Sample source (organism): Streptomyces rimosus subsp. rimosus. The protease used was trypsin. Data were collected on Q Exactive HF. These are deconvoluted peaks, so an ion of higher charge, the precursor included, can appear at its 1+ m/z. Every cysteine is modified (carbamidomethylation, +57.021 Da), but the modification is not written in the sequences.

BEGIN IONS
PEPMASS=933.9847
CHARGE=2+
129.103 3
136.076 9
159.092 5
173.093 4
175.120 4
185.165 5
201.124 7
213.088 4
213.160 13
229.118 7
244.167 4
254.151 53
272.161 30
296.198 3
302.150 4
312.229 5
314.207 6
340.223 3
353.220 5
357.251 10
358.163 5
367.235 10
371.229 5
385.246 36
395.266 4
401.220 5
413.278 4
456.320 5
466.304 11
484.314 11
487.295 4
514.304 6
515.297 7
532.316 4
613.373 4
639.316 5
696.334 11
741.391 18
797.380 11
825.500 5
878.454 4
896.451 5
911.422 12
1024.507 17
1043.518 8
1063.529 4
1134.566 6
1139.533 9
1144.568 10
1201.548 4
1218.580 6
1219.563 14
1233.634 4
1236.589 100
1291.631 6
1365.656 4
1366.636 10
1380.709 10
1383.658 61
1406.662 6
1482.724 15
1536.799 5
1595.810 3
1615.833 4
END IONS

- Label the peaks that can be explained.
  639.316 (y5); 696.334 (y6 +G); 797.380 (y7 +T); 911.422 (y8 +N); 1024.507 (y9 +L); 1139.533 (y10 +D); 1236.589 (y11 +P); 1383.658 (y12 +F); 1482.724 (y13 +V); 1595.810 (y14 +L); 173.093 (b2 +AT); 272.161 (b3 +V); 385.246 (b4 +L); 484.314 (b5 +V); 129.103 (y1-H2O); 1218.580 (y11-H2O); 1219.563 (y11-NH3); 1365.656 (y12-H2O); 1366.636 (y12-NH3); 254.151 (b3-H2O); 367.235 (b4-H2O); 466.304 (b5-H2O); 613.373 (b6-H2O); 244.167 (a3); 357.251 (a4); 456.320 (a5); 185.165 (int VL-CO); 201.124 (int TV); 213.088 (int PD); 213.160 (int VL); 229.118 (int DL); 296.198 (int TVL-H2O); 312.229 (int VLV); 314.207 (int TVL); 413.278 (int TVLV); 136.076 (Y immonium)

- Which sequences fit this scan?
  ATVLVFPDLNTGNNTYK
Conf.: firm, 99%